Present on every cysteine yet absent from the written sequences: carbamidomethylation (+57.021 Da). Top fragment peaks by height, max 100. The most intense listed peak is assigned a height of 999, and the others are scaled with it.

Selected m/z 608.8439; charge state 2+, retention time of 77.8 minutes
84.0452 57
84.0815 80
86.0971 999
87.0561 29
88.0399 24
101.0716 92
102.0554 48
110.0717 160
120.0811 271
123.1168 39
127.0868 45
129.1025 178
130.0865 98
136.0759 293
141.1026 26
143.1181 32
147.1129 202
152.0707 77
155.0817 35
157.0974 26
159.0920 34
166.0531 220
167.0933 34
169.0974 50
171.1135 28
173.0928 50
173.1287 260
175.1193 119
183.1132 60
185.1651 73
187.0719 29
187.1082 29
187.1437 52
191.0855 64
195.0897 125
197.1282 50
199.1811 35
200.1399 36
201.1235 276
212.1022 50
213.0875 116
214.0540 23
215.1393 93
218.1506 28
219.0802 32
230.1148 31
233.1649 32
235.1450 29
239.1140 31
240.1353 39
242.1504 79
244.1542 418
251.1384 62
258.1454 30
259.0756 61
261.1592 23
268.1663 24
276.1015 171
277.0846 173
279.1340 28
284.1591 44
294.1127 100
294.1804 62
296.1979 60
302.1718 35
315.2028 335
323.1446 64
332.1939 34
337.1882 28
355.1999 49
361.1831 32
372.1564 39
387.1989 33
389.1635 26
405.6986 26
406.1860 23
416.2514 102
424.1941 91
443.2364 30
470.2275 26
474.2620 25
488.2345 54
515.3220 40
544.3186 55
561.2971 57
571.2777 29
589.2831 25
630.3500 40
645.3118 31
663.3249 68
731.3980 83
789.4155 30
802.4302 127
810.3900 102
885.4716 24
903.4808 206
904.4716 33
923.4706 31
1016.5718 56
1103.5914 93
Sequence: ISITATDVTPAK
Conf.: almost certain
Competing matches: n/a
Elemental formula: C53H93N13O19
Calculated monoisotopic mass: 1215.6711 Da
Bonds covered: 11 of 11
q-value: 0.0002
Protein's organism: Caenorhabditis elegans
Observed mass: 1215.673 Da
Order not shown by the fragments: none
Fragment assignments: 86.0971 (immonium L/I), 315.2028 (y3), 201.1235 (b2), 173.1287 (a2), 903.4808 (y9), 147.1129 (y1), 129.1025 (y1-H2O), 802.4302 (y8), 416.2514 (y4), 130.0865 (y1-NH3), 1103.5914 (y11), 731.3980 (y7), 84.0815 (immonium K-NH3), 183.1132 (b2-H2O), 296.1979 (b3-H2O), 1016.5718 (y10), 284.1591 (SIT-H2O internal), 515.3220 (y5), 630.3500 (y6), 200.1399 (y2-H2O), 302.1718 (SIT internal), 443.2364 (y9-H2O++), 218.1506 (y2), 88.0399 (immonium D), 885.4716 (y9-H2O)

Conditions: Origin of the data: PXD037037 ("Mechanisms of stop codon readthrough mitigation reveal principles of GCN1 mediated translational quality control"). Species in the dataset: Caenorhabditis elegans and Homo sapiens. Enzyme: trypsin. Instrument and fragmentation method: Q Exactive HF, HCD.